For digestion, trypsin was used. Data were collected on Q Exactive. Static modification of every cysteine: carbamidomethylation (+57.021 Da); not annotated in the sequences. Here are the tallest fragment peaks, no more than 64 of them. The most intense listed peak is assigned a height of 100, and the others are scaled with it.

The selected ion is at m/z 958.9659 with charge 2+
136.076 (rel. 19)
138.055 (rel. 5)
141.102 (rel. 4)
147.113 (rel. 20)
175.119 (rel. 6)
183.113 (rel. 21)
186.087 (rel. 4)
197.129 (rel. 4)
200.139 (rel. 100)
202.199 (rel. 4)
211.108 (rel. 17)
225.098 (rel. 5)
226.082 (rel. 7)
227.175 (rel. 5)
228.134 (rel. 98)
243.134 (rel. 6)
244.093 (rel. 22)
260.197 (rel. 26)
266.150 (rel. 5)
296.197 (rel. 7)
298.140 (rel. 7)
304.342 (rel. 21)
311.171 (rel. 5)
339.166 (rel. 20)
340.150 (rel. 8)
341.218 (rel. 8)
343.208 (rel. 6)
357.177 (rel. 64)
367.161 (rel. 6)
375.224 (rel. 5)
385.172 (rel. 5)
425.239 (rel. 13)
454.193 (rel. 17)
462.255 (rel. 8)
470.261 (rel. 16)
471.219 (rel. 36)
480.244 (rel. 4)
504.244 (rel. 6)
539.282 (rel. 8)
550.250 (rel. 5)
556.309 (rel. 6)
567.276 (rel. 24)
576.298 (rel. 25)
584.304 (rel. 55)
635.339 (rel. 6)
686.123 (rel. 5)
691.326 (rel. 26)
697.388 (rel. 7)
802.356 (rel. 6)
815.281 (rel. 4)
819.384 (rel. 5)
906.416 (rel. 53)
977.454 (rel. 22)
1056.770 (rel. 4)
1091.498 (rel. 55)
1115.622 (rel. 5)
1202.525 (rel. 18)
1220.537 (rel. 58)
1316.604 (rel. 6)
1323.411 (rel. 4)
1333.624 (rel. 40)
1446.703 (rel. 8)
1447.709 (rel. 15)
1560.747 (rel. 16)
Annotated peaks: y1 +K 147.11 | y2 +L 260.20 | y3 +D 375.22 | y4 +S 462.26 | y5 +N 576.30 | y6 +D 691.33 | y7 +Q 819.38 | y8 +S 906.42 | y9 +A 977.45 | y10 +N 1091.50 | y11 +E 1220.54 | y12 +L 1333.62 | y13 +L 1446.70 | y14 +N 1560.75 | b2 +NL 228.13 | b3 +E 357.18 | b4 +N 471.22 | b5 +L 584.30 | b6 +L 697.39 | y7-17 802.36 | y11-18 1202.53 | y12-17 1316.60 | b2-17 211.11 | b3-18 339.17 | b3-17 340.15 | b4-17 454.19 | b5-17 567.28 | a2 200.14 | a5 556.31 | internal NA 186.09 | internal EN-18 226.08 | internal LL 227.18 | internal LE 243.13 | internal EN 244.09 | internal NLL 341.22 | internal LENL 470.26
Possible identities:
1. NLENLLENASQDNSDLK (confident, 99%)
Modifications: none | Formula: C78H129N23O33 | Monoisotopic mass: 1915.9123 Da | Bond coverage: 15 of 16 | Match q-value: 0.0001 | Observed mass: 1915.917 Da | Residues whose order the peaks leave open: N1-L2